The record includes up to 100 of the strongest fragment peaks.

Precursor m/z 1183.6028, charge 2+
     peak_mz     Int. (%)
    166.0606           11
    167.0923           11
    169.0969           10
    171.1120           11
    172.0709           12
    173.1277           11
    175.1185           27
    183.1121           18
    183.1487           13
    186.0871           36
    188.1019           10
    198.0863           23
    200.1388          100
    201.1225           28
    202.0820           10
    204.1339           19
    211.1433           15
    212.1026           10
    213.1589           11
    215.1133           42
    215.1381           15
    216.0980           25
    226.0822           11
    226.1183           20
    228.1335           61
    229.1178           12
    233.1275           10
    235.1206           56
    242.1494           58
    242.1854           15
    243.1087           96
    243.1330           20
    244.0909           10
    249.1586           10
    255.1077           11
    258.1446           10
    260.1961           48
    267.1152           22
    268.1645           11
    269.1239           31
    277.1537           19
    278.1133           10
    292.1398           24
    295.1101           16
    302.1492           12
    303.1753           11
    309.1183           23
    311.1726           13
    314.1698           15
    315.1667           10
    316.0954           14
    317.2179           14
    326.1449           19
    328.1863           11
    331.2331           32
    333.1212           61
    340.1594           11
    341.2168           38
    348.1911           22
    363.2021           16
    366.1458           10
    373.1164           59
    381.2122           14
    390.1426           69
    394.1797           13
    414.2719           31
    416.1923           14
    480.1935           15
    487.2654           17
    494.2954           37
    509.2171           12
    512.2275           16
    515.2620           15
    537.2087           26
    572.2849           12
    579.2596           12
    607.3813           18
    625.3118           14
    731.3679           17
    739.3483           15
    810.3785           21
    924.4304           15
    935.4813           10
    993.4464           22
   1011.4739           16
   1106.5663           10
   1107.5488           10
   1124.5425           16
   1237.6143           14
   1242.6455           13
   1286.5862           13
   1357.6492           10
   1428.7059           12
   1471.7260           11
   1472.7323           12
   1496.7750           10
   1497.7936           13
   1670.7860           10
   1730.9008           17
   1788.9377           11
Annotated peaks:
- 260.1961: y2
- 331.2331: y3
- 494.2954: y4
- 607.3813: y5
- 1730.9008: y15
- 172.0709: b1
- 243.1087: b2
- 390.1426: b3
- 537.2087: b4
- 242.1854: y2-H2O
- 226.0822: b2-NH3
- 326.1449: b3-CH4SO
- 373.1164: b3-NH3
- 572.2849: b5-CH4SO
- 215.1133: a2
- 509.2171: a4
- 315.1667: int. NSI
- 348.1911: int. IYA
- 366.1458: int. AM[Oxidation]F
- 394.1797: int. M[Oxidation]FV
- 739.3483: int. PHYNLN
Proposed peptide: [Carbamidomethyl]-NAM[Oxidation]FVPHYNLNANSIIYALK
P(correct): 20%
Lower-ranked matches: [Carbamidomethyl]-NAM[Oxidation]FVPHYNLNANSILYALK (20%); something else (60%)
Precursor neutral mass: 2365.191 Da

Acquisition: Digested with trypsin. Precursors were fragmented using HCD.